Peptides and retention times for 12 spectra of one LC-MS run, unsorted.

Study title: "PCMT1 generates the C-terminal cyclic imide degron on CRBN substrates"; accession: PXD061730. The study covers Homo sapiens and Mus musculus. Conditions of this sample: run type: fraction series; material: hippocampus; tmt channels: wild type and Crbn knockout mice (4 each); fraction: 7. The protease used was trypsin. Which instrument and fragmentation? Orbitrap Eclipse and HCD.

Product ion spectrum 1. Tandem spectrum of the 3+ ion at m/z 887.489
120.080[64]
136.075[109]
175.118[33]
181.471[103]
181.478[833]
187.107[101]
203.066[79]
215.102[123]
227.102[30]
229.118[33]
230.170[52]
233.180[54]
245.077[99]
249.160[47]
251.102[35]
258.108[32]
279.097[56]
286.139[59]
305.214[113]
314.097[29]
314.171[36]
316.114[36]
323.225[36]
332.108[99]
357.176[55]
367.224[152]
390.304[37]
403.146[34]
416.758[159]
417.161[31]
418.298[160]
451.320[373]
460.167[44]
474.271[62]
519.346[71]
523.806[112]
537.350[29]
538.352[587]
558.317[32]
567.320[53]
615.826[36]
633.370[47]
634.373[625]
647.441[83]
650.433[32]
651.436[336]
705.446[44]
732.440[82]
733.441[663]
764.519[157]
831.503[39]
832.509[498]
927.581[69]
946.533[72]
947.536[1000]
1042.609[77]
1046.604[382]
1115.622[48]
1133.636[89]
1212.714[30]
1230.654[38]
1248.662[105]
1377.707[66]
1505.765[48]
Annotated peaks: {"451.32": "y1", "538.35": "y2", "651.44": "y3", "764.52": "y4", "927.58": "y5", "1042.61": "y6", "1212.71": "y8", "418.30": "b1", "519.35": "b2", "634.37": "b3", "733.44": "b4", "832.51": "b5", "947.54": "b6", "1046.60": "b7", "1133.64": "b8", "1248.66": "b9", "1377.71": "b10", "1505.77": "b12", "633.37": "y9-H2O++", "1115.62": "b8-H2O", "1230.65": "b9-H2O", "390.30": "a1", "705.45": "a4", "187.11": "internal VS", "203.07": "internal SD", "215.10": "internal DV", "229.12": "internal LD", "245.08": "internal DE", "251.10": "internal DY-CO", "258.11": "internal EAG", "279.10": "internal DY", "286.14": "internal GLD", "314.10": "internal SDE-H2O", "314.17": "internal DVV", "316.11": "internal DEA", "332.11": "internal SDE", "357.18": "internal AGLD", "403.15": "internal SDEA", "417.16": "internal DVSD", "136.08": "imm Y", "305.21": "intact tag"}
Top hit: [TMTpro]-LTDVVDVSDEAGLDYLLSK[TMTpro]
Probability: 0.99
Elution time: 160.7 minutes

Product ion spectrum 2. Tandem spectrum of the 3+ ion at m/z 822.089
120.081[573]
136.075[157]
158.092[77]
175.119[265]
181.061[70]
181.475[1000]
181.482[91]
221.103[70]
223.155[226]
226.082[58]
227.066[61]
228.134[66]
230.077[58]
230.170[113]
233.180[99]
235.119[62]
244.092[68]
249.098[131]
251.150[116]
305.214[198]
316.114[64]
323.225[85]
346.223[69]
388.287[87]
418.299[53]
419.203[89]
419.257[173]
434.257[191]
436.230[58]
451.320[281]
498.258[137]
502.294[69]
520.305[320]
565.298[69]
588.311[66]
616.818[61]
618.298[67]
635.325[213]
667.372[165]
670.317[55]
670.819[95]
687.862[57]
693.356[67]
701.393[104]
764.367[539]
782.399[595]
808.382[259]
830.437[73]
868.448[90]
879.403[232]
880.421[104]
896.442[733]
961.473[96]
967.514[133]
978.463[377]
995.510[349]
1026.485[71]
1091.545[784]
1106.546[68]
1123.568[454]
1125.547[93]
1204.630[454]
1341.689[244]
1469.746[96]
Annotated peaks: {"175.12": "y1", "436.23": "y3", "635.33": "y5", "764.37": "y6", "978.46": "y8", "1091.55": "y9", "1204.63": "y10", "1341.69": "y11", "1469.75": "y12", "419.26": "b1", "520.31": "b2", "667.37": "b3", "782.40": "b4", "896.44": "b5", "995.51": "b6", "1123.57": "b7", "158.09": "y1-NH3", "419.20": "y3-NH3", "618.30": "y5-NH3", "502.29": "b2-H2O", "1106.55": "b7-NH3", "868.45": "a5", "967.51": "a6", "223.16": "internal HI-CO", "228.13": "internal VQ", "230.08": "internal DN", "251.15": "internal HI", "316.11": "internal DEA", "120.08": "imm F", "305.21": "intact tag"}
Top hit: [TMTpro]-NTFDNVQHIIVDEAQNFR
Probability: 0.99
Probably co-isolated: [TMTpro]-EMQDAFQNAYMELGGLGER [z=3] - b2 565.30, y6 588.31, b3 693.36, y7 701.39, b4 808.38, y8 830.44, y9 961.47, b6 1026.49
Elution time: 147.6 minutes

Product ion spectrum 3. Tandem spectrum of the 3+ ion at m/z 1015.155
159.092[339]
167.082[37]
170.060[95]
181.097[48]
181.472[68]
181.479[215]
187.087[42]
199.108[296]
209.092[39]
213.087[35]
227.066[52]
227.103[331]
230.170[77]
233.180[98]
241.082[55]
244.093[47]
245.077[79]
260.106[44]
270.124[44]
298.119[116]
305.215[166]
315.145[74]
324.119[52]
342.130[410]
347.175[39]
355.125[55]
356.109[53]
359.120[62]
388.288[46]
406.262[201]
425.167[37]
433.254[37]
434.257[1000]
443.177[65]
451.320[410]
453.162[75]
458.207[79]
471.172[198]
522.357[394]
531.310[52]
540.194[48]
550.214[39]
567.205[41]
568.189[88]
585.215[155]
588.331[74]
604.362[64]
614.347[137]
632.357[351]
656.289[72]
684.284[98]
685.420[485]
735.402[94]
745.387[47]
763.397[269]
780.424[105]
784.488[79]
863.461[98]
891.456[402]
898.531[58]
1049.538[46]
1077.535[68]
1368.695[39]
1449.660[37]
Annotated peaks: {"451.32": "y1", "522.36": "y2", "685.42": "y3", "784.49": "y4", "898.53": "y5", "1368.70": "y9", "434.26": "b1", "531.31": "b2", "632.36": "b3", "763.40": "b4", "891.46": "b5", "1077.54": "b6", "1449.66": "b9", "614.35": "b3-H2O", "745.39": "b4-H2O", "406.26": "a1", "604.36": "a3", "735.40": "a4", "863.46": "a5", "1049.54": "a6", "181.10": "internal PT-H2O", "199.11": "internal PT", "209.09": "internal PE-H2O", "213.09": "internal DP", "227.07": "internal ED-H2O", "227.10": "internal PE", "244.09": "internal EN", "245.08": "internal ED", "260.11": "internal MQ", "315.15": "internal QW", "324.12": "internal EDP-H2O", "342.13": "internal EDP", "359.12": "internal DEN", "458.21": "internal PTMQ", "471.17": "internal EDPE", "585.22": "internal PEDEN", "684.28": "internal PEDENV", "159.09": "imm W", "305.22": "intact tag"}
Top hit: [TMTpro]-EPTMQWQEDPEPEDENVYAK[TMTpro]
Probability: 0.99
Elution time: 110.0 minutes

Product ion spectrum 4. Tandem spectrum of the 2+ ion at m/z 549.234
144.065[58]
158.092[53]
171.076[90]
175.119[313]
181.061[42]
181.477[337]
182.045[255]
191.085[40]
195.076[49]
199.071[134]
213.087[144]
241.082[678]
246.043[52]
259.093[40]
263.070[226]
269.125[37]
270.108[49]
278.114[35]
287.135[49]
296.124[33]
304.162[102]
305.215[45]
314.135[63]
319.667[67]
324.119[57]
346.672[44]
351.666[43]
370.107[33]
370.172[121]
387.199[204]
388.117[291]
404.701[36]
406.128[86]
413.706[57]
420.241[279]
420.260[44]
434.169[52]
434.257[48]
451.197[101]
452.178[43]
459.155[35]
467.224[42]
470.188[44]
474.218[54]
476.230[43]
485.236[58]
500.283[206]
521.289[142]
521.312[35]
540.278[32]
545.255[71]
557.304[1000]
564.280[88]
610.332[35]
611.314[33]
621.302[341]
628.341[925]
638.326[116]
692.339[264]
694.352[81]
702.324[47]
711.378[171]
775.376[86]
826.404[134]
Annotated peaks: {"175.12": "y1", "304.16": "y2", "451.20": "y3", "564.28": "y4", "621.30": "y5", "692.34": "y6", "346.67": "y6++", "144.07": "b1", "259.09": "b2", "406.13": "b3", "158.09": "y1-NH3", "287.14": "y2-NH3", "387.20": "y3-CH4SO", "434.17": "y3-NH3", "500.28": "y4-CH4SO", "557.30": "y5-CH4SO", "628.34": "y6-CH4SO", "775.38": "y7-CH4SO", "241.08": "b2-H2O", "388.12": "b3-H2O", "459.16": "b4-H2O", "470.19": "b5-CH4SO"}
Top hit: [Acetyl]-TDM[Oxidation]AGLM[Oxidation]ER
Probability: 0.99
Elution time: 44.0 minutes

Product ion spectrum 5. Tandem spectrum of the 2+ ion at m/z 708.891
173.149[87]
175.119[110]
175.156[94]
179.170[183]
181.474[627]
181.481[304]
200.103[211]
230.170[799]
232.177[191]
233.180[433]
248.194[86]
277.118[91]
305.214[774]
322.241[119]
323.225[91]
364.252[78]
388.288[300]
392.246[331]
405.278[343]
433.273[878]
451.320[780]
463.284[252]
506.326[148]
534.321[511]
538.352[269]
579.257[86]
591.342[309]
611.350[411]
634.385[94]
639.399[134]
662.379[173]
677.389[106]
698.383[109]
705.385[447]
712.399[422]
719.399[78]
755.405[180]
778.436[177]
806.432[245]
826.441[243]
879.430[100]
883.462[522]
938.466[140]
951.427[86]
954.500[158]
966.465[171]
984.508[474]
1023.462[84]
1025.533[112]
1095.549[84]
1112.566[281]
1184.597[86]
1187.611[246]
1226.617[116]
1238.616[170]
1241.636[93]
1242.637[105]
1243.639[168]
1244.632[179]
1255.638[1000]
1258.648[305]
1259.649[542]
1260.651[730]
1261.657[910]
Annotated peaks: {"451.32": "y1", "538.35": "y2", "698.38": "y3", "755.41": "y4", "826.44": "y5", "883.46": "y6", "954.50": "y7", "1025.53": "y8", "392.25": "b1", "463.28": "b2", "534.32": "b3", "591.34": "b4", "662.38": "b5", "719.40": "b6", "879.43": "b7", "966.47": "b8", "364.25": "a1", "506.33": "a3", "634.39": "a5", "938.47": "a8", "200.10": "internal AAG", "305.21": "intact tag"}
Top hit: [TMTpro]-SAAGAGC[Carbamidomethyl]SK[TMTpro]
Probability: 0.98
Elution time: 49.4 minutes

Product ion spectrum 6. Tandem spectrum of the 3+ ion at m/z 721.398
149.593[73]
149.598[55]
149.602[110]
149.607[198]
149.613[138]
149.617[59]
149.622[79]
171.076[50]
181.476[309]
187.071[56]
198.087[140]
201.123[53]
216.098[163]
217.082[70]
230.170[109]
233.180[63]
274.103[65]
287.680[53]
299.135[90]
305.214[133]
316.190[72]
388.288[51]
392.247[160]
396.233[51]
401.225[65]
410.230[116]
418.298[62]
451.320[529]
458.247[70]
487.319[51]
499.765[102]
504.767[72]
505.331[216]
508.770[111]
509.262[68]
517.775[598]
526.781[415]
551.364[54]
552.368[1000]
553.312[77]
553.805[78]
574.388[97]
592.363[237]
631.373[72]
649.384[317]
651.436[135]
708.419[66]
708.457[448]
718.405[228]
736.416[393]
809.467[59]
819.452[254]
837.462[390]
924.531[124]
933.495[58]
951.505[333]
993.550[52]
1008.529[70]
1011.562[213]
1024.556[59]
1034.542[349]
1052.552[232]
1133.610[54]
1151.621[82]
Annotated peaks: {"451.32": "y1", "552.37": "y2", "651.44": "y3", "708.46": "y4", "924.53": "y6", "1011.56": "y7", "392.25": "b1", "505.33": "b2", "592.36": "b3", "649.38": "b4", "736.42": "b5", "837.46": "b6", "951.51": "b7", "1052.55": "b8", "1151.62": "b9", "993.55": "y7-H2O", "487.32": "b2-H2O", "631.37": "b4-H2O", "718.41": "b5-H2O", "819.45": "b6-H2O", "933.50": "b7-H2O", "1034.54": "b8-H2O", "1133.61": "b9-H2O", "708.42": "a5", "809.47": "a6", "1024.56": "a8", "187.07": "internal EG", "198.09": "internal TN-H2O", "201.12": "internal LS", "216.10": "internal TN", "217.08": "internal SE", "274.10": "internal SEG", "305.21": "intact tag"}
Top hit: [TMTpro]-SLSGSTNTVSSEGVTK[TMTpro]
Probability: 0.99
Elution time: 82.3 minutes

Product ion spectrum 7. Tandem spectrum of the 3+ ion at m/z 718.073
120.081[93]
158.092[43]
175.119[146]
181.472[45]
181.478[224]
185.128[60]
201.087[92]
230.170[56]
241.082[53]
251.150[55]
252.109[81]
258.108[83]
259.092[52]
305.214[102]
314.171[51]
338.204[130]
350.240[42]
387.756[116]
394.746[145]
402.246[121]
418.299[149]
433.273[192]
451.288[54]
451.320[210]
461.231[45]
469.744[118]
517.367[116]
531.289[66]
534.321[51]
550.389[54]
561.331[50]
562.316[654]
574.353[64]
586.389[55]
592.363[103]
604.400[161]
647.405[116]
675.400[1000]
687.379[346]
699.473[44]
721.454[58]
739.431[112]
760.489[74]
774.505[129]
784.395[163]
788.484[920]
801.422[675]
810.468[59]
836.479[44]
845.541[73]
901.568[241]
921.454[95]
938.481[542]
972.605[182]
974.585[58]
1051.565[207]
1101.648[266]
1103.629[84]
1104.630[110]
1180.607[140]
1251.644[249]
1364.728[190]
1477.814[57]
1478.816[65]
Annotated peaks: {"175.12": "y1", "402.25": "y3", "531.29": "y4", "687.38": "y6", "801.42": "y7", "938.48": "y8", "469.74": "y8++", "1051.57": "y9", "1180.61": "y10", "1251.64": "y11", "1364.73": "y12", "1477.81": "y13", "433.27": "b1", "562.32": "b2", "675.40": "b3", "788.48": "b4", "901.57": "b5", "972.61": "b6", "1101.65": "b7", "158.09": "y1-NH3", "784.40": "y7-NH3", "921.45": "y8-NH3", "461.23": "y8-NH3++", "534.32": "a2", "647.41": "a3", "760.49": "a4", "185.13": "internal LA", "201.09": "internal AE", "251.15": "internal IH", "252.11": "internal HN", "258.11": "internal EQ", "314.17": "internal LAE", "305.21": "intact tag", "1478.82": "y13 13C"}
Top hit: [TMTpro]-QELILAEIHNGVEQVR
Probability: 0.99
Elution time: 133.3 minutes

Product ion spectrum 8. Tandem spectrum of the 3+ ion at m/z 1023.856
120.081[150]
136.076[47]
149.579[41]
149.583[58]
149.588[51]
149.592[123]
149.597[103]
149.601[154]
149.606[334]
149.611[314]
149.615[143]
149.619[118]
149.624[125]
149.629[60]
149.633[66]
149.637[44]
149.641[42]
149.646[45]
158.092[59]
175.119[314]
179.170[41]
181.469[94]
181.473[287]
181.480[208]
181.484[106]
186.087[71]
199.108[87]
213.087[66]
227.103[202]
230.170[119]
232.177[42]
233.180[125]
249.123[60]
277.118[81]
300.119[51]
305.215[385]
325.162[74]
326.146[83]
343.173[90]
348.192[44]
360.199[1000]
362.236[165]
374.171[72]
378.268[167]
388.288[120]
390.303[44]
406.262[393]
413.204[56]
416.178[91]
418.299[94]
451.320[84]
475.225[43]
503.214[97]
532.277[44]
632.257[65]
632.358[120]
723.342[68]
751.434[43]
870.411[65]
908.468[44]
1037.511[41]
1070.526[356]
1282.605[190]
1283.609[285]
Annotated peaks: {"175.12": "y1", "360.20": "y3", "475.23": "y4", "723.34": "y6", "870.41": "y7", "1070.53": "y9", "1282.61": "y11", "406.26": "b1", "632.36": "b3", "908.47": "b5", "1037.51": "b6", "158.09": "y1-NH3", "343.17": "y3-NH3", "378.27": "a1", "300.12": "internal PDS", "348.19": "internal SLF", "374.17": "internal PEF", "413.20": "internal PDSL", "503.21": "internal PEFE", "632.26": "internal PEFEE", "120.08": "imm F", "305.22": "intact tag", "1283.61": "y11 13C"}
Top hit: [TMTpro]-TPEFEEFNGK[TMTpro]PDSLFFTDGQR
Probability: 0.99
Elution time: 138.1 minutes

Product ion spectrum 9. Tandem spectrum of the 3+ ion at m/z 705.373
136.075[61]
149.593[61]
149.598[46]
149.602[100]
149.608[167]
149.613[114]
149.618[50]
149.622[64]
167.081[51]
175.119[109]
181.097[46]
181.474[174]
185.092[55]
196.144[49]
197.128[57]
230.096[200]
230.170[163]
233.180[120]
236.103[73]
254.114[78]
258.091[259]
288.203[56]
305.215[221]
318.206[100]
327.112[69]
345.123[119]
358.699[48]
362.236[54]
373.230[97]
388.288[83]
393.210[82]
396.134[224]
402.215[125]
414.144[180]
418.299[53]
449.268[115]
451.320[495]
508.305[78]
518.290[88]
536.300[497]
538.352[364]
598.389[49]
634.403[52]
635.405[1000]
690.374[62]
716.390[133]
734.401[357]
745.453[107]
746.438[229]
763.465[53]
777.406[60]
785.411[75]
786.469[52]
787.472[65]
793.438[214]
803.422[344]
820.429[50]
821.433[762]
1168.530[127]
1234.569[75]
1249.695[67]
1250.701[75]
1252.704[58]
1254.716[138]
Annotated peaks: {"451.32": "y1", "538.35": "y2", "635.41": "y3", "318.21": "y3++", "763.47": "y4", "362.24": "b1", "449.27": "b2", "536.30": "b3", "734.40": "b5", "821.43": "b6", "745.45": "y4-H2O", "746.44": "y4-NH3", "373.23": "y4-H2O++", "518.29": "b3-H2O", "716.39": "b5-H2O", "803.42": "b6-H2O", "1234.57": "b10-H2O", "508.31": "a3", "793.44": "a6", "167.08": "internal SP-H2O", "185.09": "internal SP", "230.10": "internal PC[Carbamidomethyl]-CO", "258.09": "internal PC[Carbamidomethyl]", "327.11": "internal SPC[Carbamidomethyl]-H2O", "345.12": "internal SPC[Carbamidomethyl]", "305.22": "intact tag"}
Top hit: [TMTpro]-GSSPTSPC[Carbamidomethyl]SSVQPSK[TMTpro]
Probability: 0.99
Elution time: 69.7 minutes

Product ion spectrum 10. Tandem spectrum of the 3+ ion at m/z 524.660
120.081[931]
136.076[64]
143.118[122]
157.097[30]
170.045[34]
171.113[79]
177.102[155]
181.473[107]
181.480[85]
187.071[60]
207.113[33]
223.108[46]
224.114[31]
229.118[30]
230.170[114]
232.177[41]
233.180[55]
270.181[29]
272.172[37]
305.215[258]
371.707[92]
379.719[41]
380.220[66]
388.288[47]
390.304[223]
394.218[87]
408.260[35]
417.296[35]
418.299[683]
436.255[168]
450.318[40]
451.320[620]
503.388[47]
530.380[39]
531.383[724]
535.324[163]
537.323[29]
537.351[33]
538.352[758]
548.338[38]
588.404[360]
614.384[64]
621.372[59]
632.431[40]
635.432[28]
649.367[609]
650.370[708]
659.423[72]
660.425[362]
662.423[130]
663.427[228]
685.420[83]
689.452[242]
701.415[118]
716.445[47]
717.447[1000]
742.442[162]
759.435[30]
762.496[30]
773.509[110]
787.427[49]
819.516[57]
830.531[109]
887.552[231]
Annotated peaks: {"451.32": "y1", "538.35": "y2", "685.42": "y3", "742.44": "y4", "418.30": "b1", "531.38": "b2", "588.40": "b3", "717.45": "b4", "830.53": "b5", "887.55": "b6", "390.30": "a1", "503.39": "a2", "689.45": "a4", "143.12": "internal LG-CO", "171.11": "internal LG", "187.07": "internal GE", "120.08": "imm F", "305.22": "intact tag"}
Top hit: [TMTpro]-LLGELGFSK[TMTpro]
Probability: 0.99
Elution time: 139.2 minutes

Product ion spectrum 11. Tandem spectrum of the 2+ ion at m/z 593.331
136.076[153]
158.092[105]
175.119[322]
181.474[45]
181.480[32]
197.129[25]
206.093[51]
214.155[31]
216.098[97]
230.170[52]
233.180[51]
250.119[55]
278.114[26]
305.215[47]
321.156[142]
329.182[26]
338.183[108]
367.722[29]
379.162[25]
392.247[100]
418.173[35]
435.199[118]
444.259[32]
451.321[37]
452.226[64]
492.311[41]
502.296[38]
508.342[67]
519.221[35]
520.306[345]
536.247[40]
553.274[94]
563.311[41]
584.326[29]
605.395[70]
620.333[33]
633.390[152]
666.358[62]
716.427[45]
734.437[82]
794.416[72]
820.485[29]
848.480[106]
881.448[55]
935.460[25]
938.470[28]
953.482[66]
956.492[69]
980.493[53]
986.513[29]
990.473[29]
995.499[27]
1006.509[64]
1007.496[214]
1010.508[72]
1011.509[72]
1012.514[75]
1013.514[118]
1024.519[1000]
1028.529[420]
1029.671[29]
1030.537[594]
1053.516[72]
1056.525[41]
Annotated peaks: {"175.12": "y1", "338.18": "y2", "452.23": "y3", "553.27": "y4", "666.36": "y5", "794.42": "y6", "392.25": "b1", "520.31": "b2", "633.39": "b3", "734.44": "b4", "848.48": "b5", "158.09": "y1-NH3", "321.16": "y2-NH3", "435.20": "y3-NH3", "536.25": "y4-NH3", "502.30": "b2-H2O", "716.43": "b4-H2O", "492.31": "a2", "605.40": "a3", "820.49": "a5", "584.33": "prec-H2O++", "329.18": "internal ITN", "379.16": "internal TNY", "136.08": "imm Y", "305.22": "intact tag"}
Top hit: [TMTpro]-SQITNYR
Probability: 0.99
Elution time: 59.5 minutes

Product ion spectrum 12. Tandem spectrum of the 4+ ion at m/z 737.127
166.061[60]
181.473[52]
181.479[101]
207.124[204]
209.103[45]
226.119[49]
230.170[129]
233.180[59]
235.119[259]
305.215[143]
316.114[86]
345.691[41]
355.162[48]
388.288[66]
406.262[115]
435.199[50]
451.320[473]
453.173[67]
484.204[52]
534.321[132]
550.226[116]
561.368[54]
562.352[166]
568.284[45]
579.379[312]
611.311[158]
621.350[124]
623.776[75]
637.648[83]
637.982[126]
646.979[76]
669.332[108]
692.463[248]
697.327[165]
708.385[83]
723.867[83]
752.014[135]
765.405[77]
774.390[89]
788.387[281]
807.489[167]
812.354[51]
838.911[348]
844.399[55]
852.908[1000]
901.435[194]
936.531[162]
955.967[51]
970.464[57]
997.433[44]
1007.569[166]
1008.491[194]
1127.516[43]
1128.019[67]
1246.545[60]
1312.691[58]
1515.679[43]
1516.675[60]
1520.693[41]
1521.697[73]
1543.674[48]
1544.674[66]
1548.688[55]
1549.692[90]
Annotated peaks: {"451.32": "y1", "579.38": "y2", "692.46": "y3", "807.49": "y4", "936.53": "y5", "1007.57": "y6", "406.26": "b1", "534.32": "b2", "621.35": "b3", "708.39": "b4", "765.41": "b5", "1008.49": "b7", "611.31": "b9++", "723.87": "b11++", "788.39": "b12++", "852.91": "b13++", "901.44": "b14++", "646.98": "b15+++", "1127.52": "b18++", "752.01": "b18+++", "561.37": "y2-H2O", "562.35": "y2-NH3", "844.40": "b13-NH3++", "207.12": "internal PH-CO", "209.10": "internal HA", "226.12": "internal PQ", "235.12": "internal PH", "316.11": "internal AED", "355.16": "internal PQE", "435.20": "internal EPHA", "453.17": "internal HAED", "484.20": "internal PQEE", "550.23": "internal PHAED", "305.22": "intact tag", "1128.02": "b18++ 13C"}
Top hit: [TMTpro]-TQSSGQDGRPQEEPHAEDLQK[TMTpro]
Probability: 0.99
Elution time: 70.0 minutes